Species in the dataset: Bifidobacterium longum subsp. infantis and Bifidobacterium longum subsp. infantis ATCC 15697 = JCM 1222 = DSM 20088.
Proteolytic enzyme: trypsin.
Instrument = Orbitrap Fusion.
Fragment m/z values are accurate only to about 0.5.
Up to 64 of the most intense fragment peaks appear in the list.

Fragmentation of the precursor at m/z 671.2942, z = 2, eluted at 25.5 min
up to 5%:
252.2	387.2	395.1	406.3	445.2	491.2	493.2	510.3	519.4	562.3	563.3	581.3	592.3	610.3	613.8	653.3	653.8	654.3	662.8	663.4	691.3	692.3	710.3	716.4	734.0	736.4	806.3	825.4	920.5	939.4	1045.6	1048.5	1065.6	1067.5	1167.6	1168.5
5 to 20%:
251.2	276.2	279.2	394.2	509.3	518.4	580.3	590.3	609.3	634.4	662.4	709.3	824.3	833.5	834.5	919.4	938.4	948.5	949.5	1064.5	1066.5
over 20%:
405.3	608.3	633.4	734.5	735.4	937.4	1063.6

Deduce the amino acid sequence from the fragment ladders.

In neutral form, the 2+ precursor at m/z 671.2942 has a mass of 1340.574 Da.

Start at 19.018 (water plus a proton) and follow the y series from the C-terminus:
y2 276.2: +257.2 = a gap that could be A + W, or E + K/Q, or R + T
y3 405.3: +129.1 = E
y4 518.4: +113.1 = L/I
y5 633.4: +115.0 = D
y6 734.5: +101.1 = T
y7 833.5: +99.0 = V
y8 948.5: +115.0 = D
y9 1063.6: +115.1 = D
Final y -> MH+: 278.0 = a gap that could be D + Y, or F + M, or M + M(+15.99)

b ions in order from the N-terminus, measured from a proton (1.007):
b2 279.2: +278.2 = a gap that could be D + Y, or F + M, or M + M(+15.99)
b3 394.2: +115.0 = D
b4 509.3: +115.1 = D
b5 608.3: +99.0 = V
b6 709.3: +101.0 = T
b7 824.3: +115.0 = D
b8 937.4: +113.1 = L/I
b9 1066.5: +129.1 = E
b10 1167.6: +101.1 = T
Remaining mass between the last b ion and MH+ - H2O: 156.0 = R

What the steps support is <gap 278.2>DDVTDLETR; they leave the rest open. Read L as L or I.

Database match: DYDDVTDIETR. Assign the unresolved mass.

278.2: DY, 278.090 by calculation
Peptide mass: 1340.573 Da (calculated).

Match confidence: secure, 99%
Fragment ions: 276.2 = y2+, 405.3 = y3+, 518.4 = y4+, 633.4 = y5+, 734.5 = y6+, 833.5 = y7+, 948.5 = y8+, 1063.6 = y9+, 279.2 = b2+, 394.2 = b3+, 509.3 = b4+, 608.3 = b5+, 709.3 = b6+, 824.3 = b7+, 937.4 = b8+, 1066.5 = b9+, 1167.6 = b10+, 590.3 = b5-H2O+, 691.3 = b6-H2O+, 806.3 = b7-H2O+, 919.4 = b8-H2O+, 1048.5 = b9-H2O+, 251.2 = a2+, 580.3 = a5+, 662.4 = parent-H2O++, 395.1 = b3+ M+1, 406.3 = y3+ M+1, 510.3 = b4+ M+1, 519.4 = y4+ M+1, 609.3 = b5+ M+1, 634.4 = y5+ M+1, 692.3 = b6-H2O+ M+1, 710.3 = b6+ M+1, 735.4 = y6+ M+1, 825.4 = b7+ M+1, 834.5 = y7+ M+1, 920.5 = b8-H2O+ M+1, 938.4 = b8+ M+1, 949.5 = y8+ M+1, 1064.5 = y9+ M+1, 1067.5 = b9+ M+1, 1168.5 = b10+ M+1